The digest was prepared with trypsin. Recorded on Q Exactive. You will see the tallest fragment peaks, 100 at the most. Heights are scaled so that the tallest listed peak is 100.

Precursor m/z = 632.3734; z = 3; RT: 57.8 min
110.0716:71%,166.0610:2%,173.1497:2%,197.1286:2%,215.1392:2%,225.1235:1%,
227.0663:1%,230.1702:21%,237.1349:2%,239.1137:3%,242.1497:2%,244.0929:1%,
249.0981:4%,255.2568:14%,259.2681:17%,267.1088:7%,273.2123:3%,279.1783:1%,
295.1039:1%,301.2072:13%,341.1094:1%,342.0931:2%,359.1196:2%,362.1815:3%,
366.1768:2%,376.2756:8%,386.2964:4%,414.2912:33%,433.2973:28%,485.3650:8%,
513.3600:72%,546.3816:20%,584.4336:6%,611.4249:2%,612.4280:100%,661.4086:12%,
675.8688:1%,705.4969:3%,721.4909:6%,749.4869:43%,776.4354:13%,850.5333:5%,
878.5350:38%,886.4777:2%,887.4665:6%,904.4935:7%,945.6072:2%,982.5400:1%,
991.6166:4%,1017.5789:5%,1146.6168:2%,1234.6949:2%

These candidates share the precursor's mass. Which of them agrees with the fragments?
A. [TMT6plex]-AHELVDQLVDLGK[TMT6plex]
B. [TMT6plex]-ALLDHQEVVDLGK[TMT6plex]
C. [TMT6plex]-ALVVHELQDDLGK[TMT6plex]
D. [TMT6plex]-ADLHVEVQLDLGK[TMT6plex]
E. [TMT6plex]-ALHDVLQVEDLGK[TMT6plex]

The answer is C.

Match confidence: 99%
Fragment matches: 110.0716 (imm(H)) | 230.1702 (intact tag) | 237.1349 (int(VH)) | 239.1137 (int(HE-CO)) | 242.1497 (int(LQ)) | 244.0929 (int(QD)) | 249.0981 (int(HE-H2O)) | 267.1088 (int(HE)) | 273.2123 (a_1) | 301.2072 (b_1) | 359.1196 (int(QDD)) | 366.1768 (int(VHE)) | 376.2756 (y_1) | 386.2964 (a_2) | 414.2912 (b_2) | 433.2973 (y_2) | 485.3650 (a_3) | 513.3600 (b_3) | 546.3816 (y_3) | 584.4336 (a_4) | 612.4280 (b_4) | 661.4086 (y_4) | 721.4909 (a_5) | 749.4869 (b_5) | 776.4354 (y_5) | 850.5333 (a_6) | 878.5350 (b_6) | 886.4777 (y_6-H2O) | 887.4665 (y_6-NH3) | 904.4935 (y_6) | 991.6166 (b_7) | 1017.5789 (y_7) | 1146.6168 (y_8) | 1234.6949 (b_9)